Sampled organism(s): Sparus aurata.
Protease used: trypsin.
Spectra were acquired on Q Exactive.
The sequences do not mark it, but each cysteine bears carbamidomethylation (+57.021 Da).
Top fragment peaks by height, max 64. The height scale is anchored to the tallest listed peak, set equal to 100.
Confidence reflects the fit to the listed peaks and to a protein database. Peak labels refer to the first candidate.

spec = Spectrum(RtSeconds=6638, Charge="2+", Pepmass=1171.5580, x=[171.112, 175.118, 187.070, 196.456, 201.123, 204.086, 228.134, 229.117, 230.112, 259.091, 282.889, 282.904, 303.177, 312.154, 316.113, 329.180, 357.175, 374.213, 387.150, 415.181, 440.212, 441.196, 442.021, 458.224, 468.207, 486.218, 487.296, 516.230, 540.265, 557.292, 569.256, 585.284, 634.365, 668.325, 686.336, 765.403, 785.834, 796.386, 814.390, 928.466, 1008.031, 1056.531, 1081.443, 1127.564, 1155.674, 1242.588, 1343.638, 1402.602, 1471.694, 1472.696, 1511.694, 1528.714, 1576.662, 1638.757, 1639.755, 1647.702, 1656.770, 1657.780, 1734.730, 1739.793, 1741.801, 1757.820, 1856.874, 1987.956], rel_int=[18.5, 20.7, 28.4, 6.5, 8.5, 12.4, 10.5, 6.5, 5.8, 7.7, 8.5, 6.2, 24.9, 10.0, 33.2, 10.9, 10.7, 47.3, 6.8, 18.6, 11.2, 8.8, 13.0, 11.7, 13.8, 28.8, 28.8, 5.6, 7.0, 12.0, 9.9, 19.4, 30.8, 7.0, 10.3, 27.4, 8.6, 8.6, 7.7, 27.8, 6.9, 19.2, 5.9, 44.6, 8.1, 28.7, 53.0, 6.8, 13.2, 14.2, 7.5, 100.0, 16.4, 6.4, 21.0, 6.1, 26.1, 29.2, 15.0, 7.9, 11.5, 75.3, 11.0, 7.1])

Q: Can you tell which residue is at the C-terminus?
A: R (arginine).

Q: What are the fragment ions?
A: 175.118: y1, 303.177: y2, 374.213: y3, 487.296: y4, 634.365: y5, 765.403: y6, 928.466: y7, 1056.531: y8, 1127.564: y9, 1242.588: y10, 1343.638: y11, 1471.694: y12, 1528.714: y13, 1656.770: y14, 1757.820: y15, 1856.874: y16, 171.112: b2, 228.134: b3, 357.175: b4, 486.218: b5, 585.284: b6, 686.336: b7, 814.390: b8, 1511.694: y13-NH3, 1638.757: y14-H2O, 1639.755: y14-NH3, 468.207: b5-H2O, 668.325: b7-H2O, 796.386: b8-H2O, 329.180: a4, 458.224: a5, 557.292: a6, 187.070: GE internal, 201.123: VT internal, 229.117: EV internal, 230.112: TQ internal, 259.091: EE internal, 316.113: GEE internal, 415.181: VGEE internal, 1472.696: y12 iso1, 1657.780: y14 iso1

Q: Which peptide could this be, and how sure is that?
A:
1. AVGEEVTQGQTDAQYMFLAQR, probability 99%

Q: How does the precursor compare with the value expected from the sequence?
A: Using the theoretical m/z of 1171.5577, one obtains an error of +0.3 ppm.

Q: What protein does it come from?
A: Spectrin beta chain (SPTBN2, A0A671YL46), residues 1126 to 1146.